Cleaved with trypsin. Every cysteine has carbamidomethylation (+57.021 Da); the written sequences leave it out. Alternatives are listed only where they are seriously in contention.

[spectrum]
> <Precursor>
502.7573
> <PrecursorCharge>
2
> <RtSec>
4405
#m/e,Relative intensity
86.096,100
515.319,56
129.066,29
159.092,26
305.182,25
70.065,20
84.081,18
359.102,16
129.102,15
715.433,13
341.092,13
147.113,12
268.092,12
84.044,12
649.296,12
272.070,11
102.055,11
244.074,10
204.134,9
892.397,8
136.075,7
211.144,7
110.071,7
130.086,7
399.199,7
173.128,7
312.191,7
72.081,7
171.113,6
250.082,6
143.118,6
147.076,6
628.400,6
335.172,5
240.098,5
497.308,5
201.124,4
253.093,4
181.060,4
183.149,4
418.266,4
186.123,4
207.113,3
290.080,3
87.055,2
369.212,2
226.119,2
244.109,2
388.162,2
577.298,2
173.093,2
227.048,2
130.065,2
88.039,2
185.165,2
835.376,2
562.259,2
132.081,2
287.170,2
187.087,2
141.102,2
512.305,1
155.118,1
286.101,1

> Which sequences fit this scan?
{"ECSLPLTGK": 0.99}

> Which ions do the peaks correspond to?
70.065 [immonium P] | 84.044 [immonium E-18] | 84.081 [immonium K-17] | 86.096 [immonium L/I] | 102.055 [a(1)] | 129.102 [y(1)-18] | 130.086 [y(1)-17] | 147.113 [y(1)] | 183.149 [internal LP-28] | 186.123 [y(2)-18] | 201.124 [y(4)-17(2+)] | 204.134 [y(2)] | 211.144 [internal LP] | 272.070 [b(2)-18] | 287.170 [y(3)-18] | 290.080 [b(2)] | 305.182 [y(3)] | 312.191 [internal PLT] | 359.102 [b(3)-18] | 369.212 [internal PLTG] | 418.266 [y(4)] | 497.308 [y(5)-18] | 515.319 [y(5)] | 628.400 [y(6)] | 715.433 [y(7)]
Likely also present: LGWSYHDK (2+, m/z 503.24): 171.113 [b(2)] | 399.199 [y(3)] | 562.259 [y(4)] | 649.296 [y(5)] | 835.376 [y(6)] | 892.397 [y(7)]